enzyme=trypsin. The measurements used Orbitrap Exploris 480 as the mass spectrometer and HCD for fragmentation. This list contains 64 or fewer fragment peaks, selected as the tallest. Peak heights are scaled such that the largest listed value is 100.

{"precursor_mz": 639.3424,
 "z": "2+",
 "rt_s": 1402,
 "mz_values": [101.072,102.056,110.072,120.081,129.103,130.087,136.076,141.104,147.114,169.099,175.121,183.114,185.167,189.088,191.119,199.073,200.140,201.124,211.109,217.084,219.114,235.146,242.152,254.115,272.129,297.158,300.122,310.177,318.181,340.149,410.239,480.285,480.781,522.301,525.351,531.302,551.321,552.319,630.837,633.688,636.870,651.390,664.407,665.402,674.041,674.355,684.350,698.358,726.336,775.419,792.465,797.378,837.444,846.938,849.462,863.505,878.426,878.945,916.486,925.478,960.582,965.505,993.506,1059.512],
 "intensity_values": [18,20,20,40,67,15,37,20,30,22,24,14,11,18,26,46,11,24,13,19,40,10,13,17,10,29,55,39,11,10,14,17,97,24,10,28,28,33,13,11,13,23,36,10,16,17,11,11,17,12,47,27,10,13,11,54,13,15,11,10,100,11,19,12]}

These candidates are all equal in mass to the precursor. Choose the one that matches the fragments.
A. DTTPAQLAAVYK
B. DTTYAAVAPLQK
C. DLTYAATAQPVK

Option A, DTTPAQLAAVYK. Matched ions (b and y): 10 for A, 4 for B and 1 for C.

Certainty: confident
Peaks accounted for: {"147.114": "y1+", "310.177": "y2+", "480.285": "y4+", "551.321": "y5+", "664.407": "y6+", "792.465": "y7+", "863.505": "y8+", "480.781": "y9++", "531.302": "y10++", "217.084": "b2+", "129.103": "y1-H2O+", "130.087": "y1-NH3+", "522.301": "y10-H2O++", "199.073": "b2-H2O+", "300.122": "b3-H2O+", "189.088": "a2+", "630.837": "parent-NH3++", "242.152": "int AAV", "297.158": "int PAQ", "410.239": "int PAQL", "552.319": "int PAQLAA", "101.072": "imm(Q)", "136.076": "imm(Y)"}